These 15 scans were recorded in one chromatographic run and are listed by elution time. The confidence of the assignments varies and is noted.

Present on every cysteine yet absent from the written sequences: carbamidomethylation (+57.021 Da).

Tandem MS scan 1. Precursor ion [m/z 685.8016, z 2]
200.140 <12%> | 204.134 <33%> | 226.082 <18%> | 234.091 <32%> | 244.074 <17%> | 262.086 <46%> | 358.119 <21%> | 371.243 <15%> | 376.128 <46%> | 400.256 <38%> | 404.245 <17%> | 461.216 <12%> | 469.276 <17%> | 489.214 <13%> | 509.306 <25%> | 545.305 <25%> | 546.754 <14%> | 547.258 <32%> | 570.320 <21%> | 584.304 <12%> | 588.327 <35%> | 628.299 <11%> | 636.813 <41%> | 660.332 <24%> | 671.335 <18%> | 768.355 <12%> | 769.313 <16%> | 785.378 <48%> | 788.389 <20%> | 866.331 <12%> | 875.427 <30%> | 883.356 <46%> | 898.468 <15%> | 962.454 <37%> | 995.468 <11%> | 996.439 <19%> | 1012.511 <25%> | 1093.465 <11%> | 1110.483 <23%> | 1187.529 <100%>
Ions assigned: 371.243 y3, 545.305 y5, 660.332 y6, 788.389 y7, 875.427 y8, 962.454 y9, 636.813 precursor-H3PO4^2
ID: LS(ph)QSSQDSSPVR - 98%
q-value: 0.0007
From protein: Histone acetyltransferase KAT7 (KAT7, O95251)
Observed mass: 1369.589 Da

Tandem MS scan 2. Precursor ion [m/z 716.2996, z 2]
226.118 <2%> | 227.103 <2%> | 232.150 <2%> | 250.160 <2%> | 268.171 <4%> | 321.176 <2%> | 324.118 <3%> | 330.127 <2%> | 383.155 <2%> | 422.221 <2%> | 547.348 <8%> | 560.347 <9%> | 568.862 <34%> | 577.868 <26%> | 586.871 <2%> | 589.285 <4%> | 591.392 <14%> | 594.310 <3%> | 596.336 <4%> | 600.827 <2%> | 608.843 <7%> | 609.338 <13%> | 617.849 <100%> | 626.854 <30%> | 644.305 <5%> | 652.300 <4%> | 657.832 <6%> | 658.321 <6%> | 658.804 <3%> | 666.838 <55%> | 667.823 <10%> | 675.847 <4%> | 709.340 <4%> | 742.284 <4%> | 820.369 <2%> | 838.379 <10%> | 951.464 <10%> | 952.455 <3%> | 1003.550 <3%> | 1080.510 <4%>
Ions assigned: 321.176 y3, 422.221 y4, 594.310 y6, 709.340 y7, 838.379 y8, 951.464 y9, 1080.510 y10, 589.285 y11^2, 820.369 y8-H2O, 383.155 b4-H3PO4
ID: SS(ph)PELEDTATSSK - 55%; S(ph)SPELEDTATSSK - 35%
These differ only in where the modification sits.
From protein: Proliferation marker protein Ki-67 (MKI67, P46013)
Observed mass: 1430.585 Da

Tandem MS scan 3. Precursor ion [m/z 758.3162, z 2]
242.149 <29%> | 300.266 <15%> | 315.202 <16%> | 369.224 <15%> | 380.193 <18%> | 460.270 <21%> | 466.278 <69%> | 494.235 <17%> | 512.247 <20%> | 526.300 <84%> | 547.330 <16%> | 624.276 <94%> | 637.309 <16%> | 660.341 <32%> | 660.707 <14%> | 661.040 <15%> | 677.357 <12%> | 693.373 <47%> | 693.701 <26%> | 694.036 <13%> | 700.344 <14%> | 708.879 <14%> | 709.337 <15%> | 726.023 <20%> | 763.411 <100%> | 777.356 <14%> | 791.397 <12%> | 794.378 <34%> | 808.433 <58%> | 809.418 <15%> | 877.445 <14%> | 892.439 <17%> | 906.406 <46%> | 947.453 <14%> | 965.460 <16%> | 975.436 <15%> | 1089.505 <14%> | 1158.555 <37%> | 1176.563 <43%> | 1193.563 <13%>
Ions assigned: 624.276 y5, 906.406 y8, 242.149 b3, 315.202 y3-H3PO4, 526.300 y5-H3PO4, 808.433 y8-H3PO4, 975.436 y9-H3PO4, 512.247 b6-H3PO4, 794.378 b9-H3PO4, 709.337 precursor-H3PO4^2, 380.193 int(PGQP), 494.235 int(PGQPN)
ID: LGASNS(ph)PGQPNS(ph)VK - 80%; LGAS(ph)NSPGQPNS(ph)VK - 10%
These differ only in where the modification sits.
From protein: RNA-binding protein 25 (RBM25, P49756)
Observed mass: 1514.618 Da

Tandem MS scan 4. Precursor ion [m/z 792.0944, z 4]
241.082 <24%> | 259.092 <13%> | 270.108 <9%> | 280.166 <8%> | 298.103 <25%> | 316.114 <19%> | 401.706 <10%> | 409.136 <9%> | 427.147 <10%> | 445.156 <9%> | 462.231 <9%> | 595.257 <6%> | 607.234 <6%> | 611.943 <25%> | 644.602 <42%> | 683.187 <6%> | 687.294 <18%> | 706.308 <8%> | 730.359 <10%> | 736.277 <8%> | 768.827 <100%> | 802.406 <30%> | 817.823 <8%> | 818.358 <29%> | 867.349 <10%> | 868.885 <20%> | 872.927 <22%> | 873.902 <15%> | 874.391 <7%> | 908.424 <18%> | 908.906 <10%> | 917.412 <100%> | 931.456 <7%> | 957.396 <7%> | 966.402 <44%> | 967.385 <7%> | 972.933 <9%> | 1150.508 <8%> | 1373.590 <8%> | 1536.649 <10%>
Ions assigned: 706.308 y6, 1150.508 y11, 730.359 y14^2, 872.927 y17^2, 683.187 b6
ID: SHM(ox)SGS(ph)PGPGGSNTAPSTPVIGGSDKPGM(ox)EEK - 30%; S(ph)HM(ox)SGSPGPGGSNTAPSTPVIGGSDKPGM(ox)EEK - 20%; SHM(ox)S(ph)GSPGPGGSNTAPSTPVIGGSDKPGM(ox)EEK - 10%
These differ only in where the modification sits.
Observed mass: 3164.348 Da

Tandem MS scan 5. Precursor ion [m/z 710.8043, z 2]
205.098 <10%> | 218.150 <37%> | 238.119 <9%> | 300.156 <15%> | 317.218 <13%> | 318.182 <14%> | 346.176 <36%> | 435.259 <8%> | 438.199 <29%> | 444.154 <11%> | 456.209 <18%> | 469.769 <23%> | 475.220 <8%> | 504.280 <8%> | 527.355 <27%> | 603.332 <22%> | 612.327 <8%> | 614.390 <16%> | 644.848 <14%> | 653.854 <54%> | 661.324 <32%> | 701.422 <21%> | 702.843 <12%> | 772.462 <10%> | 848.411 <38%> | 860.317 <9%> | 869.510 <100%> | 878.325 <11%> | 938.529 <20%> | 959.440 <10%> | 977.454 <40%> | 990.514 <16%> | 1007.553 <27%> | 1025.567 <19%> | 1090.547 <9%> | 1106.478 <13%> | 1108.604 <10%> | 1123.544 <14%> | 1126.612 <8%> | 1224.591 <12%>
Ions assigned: 848.411 y8, 977.454 y9, 1090.547 y10, 444.154 b3, 959.440 y9-H2O, 346.176 b3-H3PO4, 475.220 b4-H3PO4
ID: S(ph)YLEGSSDNQLK - 90%
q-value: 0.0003
From protein: Probable ATP-dependent RNA helicase DDX20 (DDX20, Q9UHI6)
Observed mass: 1419.594 Da

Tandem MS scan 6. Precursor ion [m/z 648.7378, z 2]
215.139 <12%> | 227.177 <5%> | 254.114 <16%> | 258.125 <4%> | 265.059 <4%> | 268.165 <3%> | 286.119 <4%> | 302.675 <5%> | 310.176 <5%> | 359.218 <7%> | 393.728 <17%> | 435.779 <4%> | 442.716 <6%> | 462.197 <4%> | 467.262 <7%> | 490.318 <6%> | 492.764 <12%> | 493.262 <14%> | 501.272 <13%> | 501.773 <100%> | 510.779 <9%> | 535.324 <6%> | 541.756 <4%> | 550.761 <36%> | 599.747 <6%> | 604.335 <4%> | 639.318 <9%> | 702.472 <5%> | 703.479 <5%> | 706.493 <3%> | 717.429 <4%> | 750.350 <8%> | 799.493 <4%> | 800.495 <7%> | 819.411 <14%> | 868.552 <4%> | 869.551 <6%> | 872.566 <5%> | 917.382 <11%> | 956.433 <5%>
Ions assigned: 310.176 y2, 639.318 y5, 917.382 y7, 819.411 y7-H3PO4, 599.747 precursor-H3PO4^2
ID: DS(ph)PPT(ph)PTMYK - 90%
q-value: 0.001
From protein: Palmitoyltransferase ZDHHC5 (ZDHHC5, Q9C0B5)
Observed mass: 1295.461 Da

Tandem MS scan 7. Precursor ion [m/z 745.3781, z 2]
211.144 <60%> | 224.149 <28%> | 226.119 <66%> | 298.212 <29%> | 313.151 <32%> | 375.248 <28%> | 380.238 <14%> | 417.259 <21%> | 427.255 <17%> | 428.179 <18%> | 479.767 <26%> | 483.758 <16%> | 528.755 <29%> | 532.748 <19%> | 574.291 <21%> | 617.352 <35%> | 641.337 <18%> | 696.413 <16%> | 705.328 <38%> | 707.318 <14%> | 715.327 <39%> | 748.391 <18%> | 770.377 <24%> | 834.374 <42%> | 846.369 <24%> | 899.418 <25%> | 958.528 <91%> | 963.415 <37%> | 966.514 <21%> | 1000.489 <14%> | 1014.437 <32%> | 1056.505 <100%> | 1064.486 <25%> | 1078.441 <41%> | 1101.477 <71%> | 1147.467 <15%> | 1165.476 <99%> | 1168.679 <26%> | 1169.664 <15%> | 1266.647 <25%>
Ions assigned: 707.318 y6, 1064.486 y9, 532.748 y9^2, 966.514 y9-H3PO4, 1000.489 y9-CH4SO, 483.758 y9-H3PO4^2
ID: SKPIPIM(ox)PAS(ph)PQK - 60%
Observed mass: 1488.742 Da

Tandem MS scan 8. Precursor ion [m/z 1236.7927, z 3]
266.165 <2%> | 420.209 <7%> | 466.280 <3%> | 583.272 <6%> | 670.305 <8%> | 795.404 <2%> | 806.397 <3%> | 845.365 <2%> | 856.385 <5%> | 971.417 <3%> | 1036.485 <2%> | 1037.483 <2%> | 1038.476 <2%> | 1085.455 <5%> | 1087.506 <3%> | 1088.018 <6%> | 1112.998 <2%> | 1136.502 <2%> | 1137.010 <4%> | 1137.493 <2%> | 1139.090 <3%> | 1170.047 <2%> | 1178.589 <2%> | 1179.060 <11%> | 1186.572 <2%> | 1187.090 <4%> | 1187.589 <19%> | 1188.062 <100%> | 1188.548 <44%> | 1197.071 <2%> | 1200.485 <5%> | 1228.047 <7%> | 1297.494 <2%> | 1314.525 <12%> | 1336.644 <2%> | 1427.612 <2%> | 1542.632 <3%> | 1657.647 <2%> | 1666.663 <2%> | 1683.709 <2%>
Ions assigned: 420.209 y4, 583.272 y5, 670.305 y6, 856.385 y7, 971.417 y8, 1085.455 y9, 1200.485 y10, 1314.525 y11, 1427.612 y12, 1542.632 y13, 1297.494 y11-NH3
ID: IANS(ph)NNMNKSES(ph)DQEDNDDINDNDWSYGSEK - 35%; IANS(ph)NNMNKS(ph)ESDQEDNDDINDNDWSYGSEK - 35%; IANSNNMNKS(ph)ES(ph)DQEDNDDINDNDWSYGSEK - 20%
These differ only in where the modification sits.
From protein: Ataxin-7-like protein 3 (ATXN7L3, Q14CW9)
Observed mass: 3707.356 Da

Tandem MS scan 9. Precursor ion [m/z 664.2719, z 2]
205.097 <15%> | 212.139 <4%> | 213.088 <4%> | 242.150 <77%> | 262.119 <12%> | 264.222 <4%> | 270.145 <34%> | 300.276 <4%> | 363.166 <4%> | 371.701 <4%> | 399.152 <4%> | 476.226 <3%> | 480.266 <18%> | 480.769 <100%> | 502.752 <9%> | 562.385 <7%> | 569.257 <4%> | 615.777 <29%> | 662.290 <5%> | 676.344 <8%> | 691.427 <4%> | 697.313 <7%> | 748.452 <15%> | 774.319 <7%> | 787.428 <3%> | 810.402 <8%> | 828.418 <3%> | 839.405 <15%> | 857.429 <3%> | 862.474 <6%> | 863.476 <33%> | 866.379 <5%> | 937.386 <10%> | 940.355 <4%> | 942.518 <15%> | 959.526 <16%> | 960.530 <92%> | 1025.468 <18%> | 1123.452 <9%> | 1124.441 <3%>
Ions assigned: 774.319 y6, 937.386 y7, 1123.452 y9, 205.097 b2, 262.119 b3, 676.344 y6-H3PO4, 839.405 y7-H3PO4, 1025.468 y9-H3PO4, 866.379 b8-H3PO4
ID: GFGEYSRS(ph)PTF - 85%; GFGEYS(ph)RSPTF - 10%
These differ only in where the modification sits.
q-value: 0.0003
From protein: BRCA1-A complex subunit Abraxas 1 (ABRAXAS1, Q6UWZ7)
Observed mass: 1326.529 Da

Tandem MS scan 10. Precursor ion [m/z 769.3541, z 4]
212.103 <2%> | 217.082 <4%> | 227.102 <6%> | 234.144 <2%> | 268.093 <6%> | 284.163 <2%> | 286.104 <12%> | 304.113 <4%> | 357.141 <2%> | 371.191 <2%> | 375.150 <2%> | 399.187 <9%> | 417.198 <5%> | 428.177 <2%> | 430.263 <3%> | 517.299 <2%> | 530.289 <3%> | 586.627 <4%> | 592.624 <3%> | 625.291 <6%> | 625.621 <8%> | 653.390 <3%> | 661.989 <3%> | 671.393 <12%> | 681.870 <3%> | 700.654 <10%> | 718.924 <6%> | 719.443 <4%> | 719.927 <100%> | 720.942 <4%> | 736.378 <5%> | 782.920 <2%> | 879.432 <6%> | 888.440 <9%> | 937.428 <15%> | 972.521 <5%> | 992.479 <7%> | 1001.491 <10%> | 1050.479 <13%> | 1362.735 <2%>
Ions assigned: 234.144 y2, 430.263 y4, 517.299 y5, 972.521 y9, 1362.735 y12, 681.870 y12^2, 937.428 y16^2, 625.291 y16^3, 1050.479 y18^2, 700.654 y18^3, 217.082 b2, 304.113 b3, 417.198 b4, 530.289 b5, 888.440 y16-H3PO4^2, 1001.491 y18-H3PO4^2, 286.104 b3-H2O, 399.187 b4-H2O, 284.163 int(VSP), 371.191 int(SPVS), 375.150 int(SATD), 625.621 y16^3 isotope
ID: DTSLLASATDPEPCSS(ph)PHRPQMVSPVSK - 70%; DTSLLASATDPEPCS(ph)SPHRPQMVSPVSK - 20%
These differ only in where the modification sits.
From protein: Protein TMED8 (TMED8, Q6PL24)
Observed mass: 3073.387 Da

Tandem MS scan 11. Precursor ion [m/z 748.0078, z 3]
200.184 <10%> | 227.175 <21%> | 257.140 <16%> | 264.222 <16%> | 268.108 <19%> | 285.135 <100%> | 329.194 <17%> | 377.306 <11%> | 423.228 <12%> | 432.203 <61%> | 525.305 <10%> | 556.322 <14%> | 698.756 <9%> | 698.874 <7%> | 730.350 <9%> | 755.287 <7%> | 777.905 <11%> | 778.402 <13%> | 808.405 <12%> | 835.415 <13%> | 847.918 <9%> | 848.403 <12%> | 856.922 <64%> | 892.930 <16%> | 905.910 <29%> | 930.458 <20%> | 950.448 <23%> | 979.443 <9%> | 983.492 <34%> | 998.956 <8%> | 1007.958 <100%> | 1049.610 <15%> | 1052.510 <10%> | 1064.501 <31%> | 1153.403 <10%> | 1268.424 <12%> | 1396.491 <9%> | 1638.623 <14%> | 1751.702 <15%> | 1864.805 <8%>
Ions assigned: 329.194 y3, 556.322 y5, 983.492 y9, 905.910 y16^2, 979.443 y17^2, 285.135 b2, 432.203 b3, 1052.510 y10-H3PO4, 856.922 y16-H3PO4^2, 930.458 y17-H3PO4^2, 257.140 a2
ID: FHFPPLDTHS(ph)PTNDVQPGR - 85%
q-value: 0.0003
From protein: ETS translocation variant 3 (ETV3, P41162)
Observed mass: 2241.002 Da

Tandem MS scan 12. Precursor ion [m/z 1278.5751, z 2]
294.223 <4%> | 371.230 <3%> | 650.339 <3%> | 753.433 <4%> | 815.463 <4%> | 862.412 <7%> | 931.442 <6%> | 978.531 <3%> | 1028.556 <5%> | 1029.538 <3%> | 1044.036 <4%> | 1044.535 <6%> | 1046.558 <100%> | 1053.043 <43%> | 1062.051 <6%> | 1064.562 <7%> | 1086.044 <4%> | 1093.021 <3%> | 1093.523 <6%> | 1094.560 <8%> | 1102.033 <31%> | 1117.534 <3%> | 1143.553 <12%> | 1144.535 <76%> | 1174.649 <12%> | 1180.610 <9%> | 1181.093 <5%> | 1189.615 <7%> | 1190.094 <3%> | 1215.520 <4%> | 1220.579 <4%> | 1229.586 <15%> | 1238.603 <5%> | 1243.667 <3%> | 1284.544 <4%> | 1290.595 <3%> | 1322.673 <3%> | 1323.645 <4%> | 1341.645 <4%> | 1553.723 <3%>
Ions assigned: 815.463 y7, 978.531 y8, 1174.649 y10, 1341.645 y11, 1553.723 y13, 1102.033 y19^2, 1215.520 b11, 371.230 y3-H2O, 1243.667 y11-H3PO4, 1323.645 y11-H2O, 1053.043 y19-H3PO4^2, 1093.021 y19-H2O^2, 1093.523 y19-NH3^2, 1143.553 y20-H3PO4^2, 1117.534 b11-H3PO4, 1284.544 b12-H3PO4, 1229.586 precursor-H3PO4^2, 650.339 int(PPNQGR)
ID: ATT(ph)PPNQGRPDS(ph)PVYANLQELK - 90%
From protein: Rho GTPase-activating protein 12 (ARHGAP12, Q8IWW6)
Observed mass: 2555.136 Da

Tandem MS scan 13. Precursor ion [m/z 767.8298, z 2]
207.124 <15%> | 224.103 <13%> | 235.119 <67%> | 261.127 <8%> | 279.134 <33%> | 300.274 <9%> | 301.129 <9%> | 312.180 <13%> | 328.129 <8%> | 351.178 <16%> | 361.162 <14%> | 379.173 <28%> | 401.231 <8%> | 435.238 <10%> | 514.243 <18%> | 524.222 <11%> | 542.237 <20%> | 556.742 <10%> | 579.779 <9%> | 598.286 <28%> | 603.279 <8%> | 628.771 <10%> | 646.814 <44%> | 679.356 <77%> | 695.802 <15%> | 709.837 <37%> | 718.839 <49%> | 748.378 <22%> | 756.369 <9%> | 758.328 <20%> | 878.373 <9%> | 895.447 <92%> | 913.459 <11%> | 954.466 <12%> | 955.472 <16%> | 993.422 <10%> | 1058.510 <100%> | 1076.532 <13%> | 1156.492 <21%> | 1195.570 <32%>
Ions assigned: 279.134 y2, 435.238 y3, 679.356 y5, 993.422 y7, 1156.492 y8, 695.802 y10^2, 379.173 b4, 542.237 b5, 628.771 b10^2, 748.378 y6-H3PO4, 895.447 y7-H3PO4, 1058.510 y8-H3PO4, 1195.570 y9-H3PO4, 598.286 y9-H3PO4^2, 646.814 y10-H3PO4^2, 224.103 b3-H2O, 361.162 b4-H2O, 524.222 b5-H2O, 758.328 b7-H3PO4, 579.779 b10-H3PO4^2, 351.178 a4, 514.243 a5, 718.839 precursor-H3PO4^2, 207.124 int(PH-CO), 235.119 int(PH), 301.129 int(HY), 401.231 int(PFR)
ID: GSPHYFS(ph)PFRPY - 99%
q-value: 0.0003
From protein: Serine/arginine-rich splicing factor 9 (SRSF9, Q13242)
Observed mass: 1533.645 Da

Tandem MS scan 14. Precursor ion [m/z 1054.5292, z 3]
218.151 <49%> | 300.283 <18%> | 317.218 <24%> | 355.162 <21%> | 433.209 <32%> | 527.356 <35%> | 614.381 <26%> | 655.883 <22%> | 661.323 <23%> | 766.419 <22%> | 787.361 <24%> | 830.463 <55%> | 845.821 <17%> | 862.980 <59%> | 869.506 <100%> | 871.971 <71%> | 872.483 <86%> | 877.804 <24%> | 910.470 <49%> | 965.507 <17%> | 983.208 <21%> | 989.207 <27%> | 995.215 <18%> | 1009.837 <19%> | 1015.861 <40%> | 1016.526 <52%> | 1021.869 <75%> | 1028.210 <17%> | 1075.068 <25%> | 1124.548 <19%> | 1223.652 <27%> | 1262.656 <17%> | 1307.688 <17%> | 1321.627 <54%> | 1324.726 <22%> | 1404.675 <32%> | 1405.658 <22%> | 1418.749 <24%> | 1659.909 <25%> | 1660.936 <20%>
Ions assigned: 218.151 y2, 317.218 y3, 527.356 y5, 614.381 y6, 869.506 y9, 1321.627 y13, 661.323 y13^2, 433.209 b4, 787.361 b7, 1262.656 b11, 1418.749 b13, 766.419 b14^2, 1659.909 b15, 830.463 b15^2, 1223.652 y13-H3PO4, 1404.675 y14-H3PO4, 1075.068 y21-H3PO4^2, 871.971 b16-H3PO4^2, 1021.869 precursor-H3PO4^3, 355.162 int(PEQ)
ID: VAFDPEQKPLHGVLKT(ph)PTSS(ph)PASSPLVAK - 70%; VAFDPEQKPLHGVLKT(ph)PTS(ph)SPASSPLVAK - 15%
These differ only in where the modification sits.
From protein: Ribosomal RNA processing protein 1 homolog B (RRP1B, Q14684)
Observed mass: 3160.566 Da

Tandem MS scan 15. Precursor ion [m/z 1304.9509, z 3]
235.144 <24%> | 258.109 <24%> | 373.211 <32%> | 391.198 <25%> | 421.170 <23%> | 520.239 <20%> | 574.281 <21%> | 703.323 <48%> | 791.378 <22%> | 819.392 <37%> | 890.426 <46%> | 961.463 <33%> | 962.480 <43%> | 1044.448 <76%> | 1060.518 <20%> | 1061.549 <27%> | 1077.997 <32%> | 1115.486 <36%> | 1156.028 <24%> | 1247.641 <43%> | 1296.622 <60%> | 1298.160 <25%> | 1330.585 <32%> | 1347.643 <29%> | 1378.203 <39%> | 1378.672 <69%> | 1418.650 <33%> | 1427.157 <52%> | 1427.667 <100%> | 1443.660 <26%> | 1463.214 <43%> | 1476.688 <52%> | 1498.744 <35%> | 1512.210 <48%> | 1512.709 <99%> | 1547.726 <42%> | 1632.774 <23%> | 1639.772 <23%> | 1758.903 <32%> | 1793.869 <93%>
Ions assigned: 373.211 y3, 574.281 y6, 703.323 y7, 1044.448 y10, 1115.486 y11, 1330.585 y13, 1443.660 y14, 1639.772 y16, 1793.869 y18, 1077.997 y21^2, 1156.028 y22^2, 1296.622 y25^2, 1427.157 y27^2, 1476.688 y28^2, 1512.210 y29^2, 1547.726 y30^2, 1632.774 y32^2, 391.198 b3, 520.239 b4, 819.392 b7, 890.426 b8, 961.463 b9, 1060.518 b10, 1418.650 b13, 1758.903 b16, 1247.641 y25-H3PO4^2, 1298.160 y26-H3PO4^2, 1463.214 y29-H3PO4^2, 1498.744 y30-H3PO4^2, 235.144 a2, 258.109 int(QE), 421.170 int(YQE), 1427.667 y27^2 isotope, 1512.709 y29^2 isotope
ID: VYQEEGLAAVCTPALRPPS(ph)PGPVLSQAPEDEGGSPEK - 99%
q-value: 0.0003
From protein: Sterol regulatory element-binding protein cleavage-activating protein (SCAP, Q12770)
Observed mass: 3911.831 Da

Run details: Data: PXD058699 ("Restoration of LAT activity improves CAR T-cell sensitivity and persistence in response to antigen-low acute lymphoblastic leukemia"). The sample was obtained from Homo sapiens. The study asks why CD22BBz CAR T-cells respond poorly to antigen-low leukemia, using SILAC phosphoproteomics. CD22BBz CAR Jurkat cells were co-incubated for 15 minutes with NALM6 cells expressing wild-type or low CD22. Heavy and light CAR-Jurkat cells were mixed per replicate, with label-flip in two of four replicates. Conditions of this sample: strain: Jurkat (CD22BBz CAR clone) co-incubated with NALM6; material: cells; time: 15 min co-incubation; extract: phosphopeptides (TiO2 and Fe-NTA enrichment); fraction: high pH fraction 5. Protease used: trypsin. Fragmentation by HCD; spectra measured on Q Exactive HF-X.